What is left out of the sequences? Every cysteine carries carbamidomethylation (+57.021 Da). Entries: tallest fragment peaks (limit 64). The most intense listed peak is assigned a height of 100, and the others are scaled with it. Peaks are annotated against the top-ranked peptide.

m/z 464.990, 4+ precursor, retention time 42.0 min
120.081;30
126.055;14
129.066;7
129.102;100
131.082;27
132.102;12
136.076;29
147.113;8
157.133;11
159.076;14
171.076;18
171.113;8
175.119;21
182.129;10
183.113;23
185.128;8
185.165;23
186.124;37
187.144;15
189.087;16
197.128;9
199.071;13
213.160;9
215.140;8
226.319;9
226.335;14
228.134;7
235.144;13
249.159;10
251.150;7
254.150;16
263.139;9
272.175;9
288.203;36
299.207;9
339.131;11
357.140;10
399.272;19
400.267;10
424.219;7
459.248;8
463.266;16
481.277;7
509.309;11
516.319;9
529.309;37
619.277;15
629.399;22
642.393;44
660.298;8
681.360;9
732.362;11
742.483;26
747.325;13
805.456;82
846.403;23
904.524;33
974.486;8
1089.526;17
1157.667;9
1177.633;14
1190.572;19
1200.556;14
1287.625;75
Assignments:
- imm F, 120.081
- y1, 175.119
- b2, 228.134
- y3, 459.248
- b5-H2O, 481.277
- y4, 619.277
- y5, 732.362
- y6, 846.403
- y8, 1089.526
- y9, 1190.572
- y10, 1287.625
ID: QVLASAPTDKNLCHFR, confident, 99%
PTMs: only the fixed ones
Formula: C80H129N25O24S
Share of listed intensity explained: 19%
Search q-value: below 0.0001
Protein match: Pyrroline-5-carboxylate reductase 3 (Pycr3, Q5PQJ6)
Location: 37-52
Organism: Rattus norvegicus
Precursor neutral mass: 1855.931 Da
Likely also present: ESGTLVYIEKPR (3+, m/z 464.59): y3 400.267, y4 529.309, y5 642.393, y6 805.456, y7 904.524

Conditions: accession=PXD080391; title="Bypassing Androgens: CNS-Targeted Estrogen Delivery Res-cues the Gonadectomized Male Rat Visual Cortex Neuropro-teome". Taxonomy: Rattus norvegicus. Enzymatic digestion was performed using trypsin. These spectra were measured on Orbitrap Exploris 480.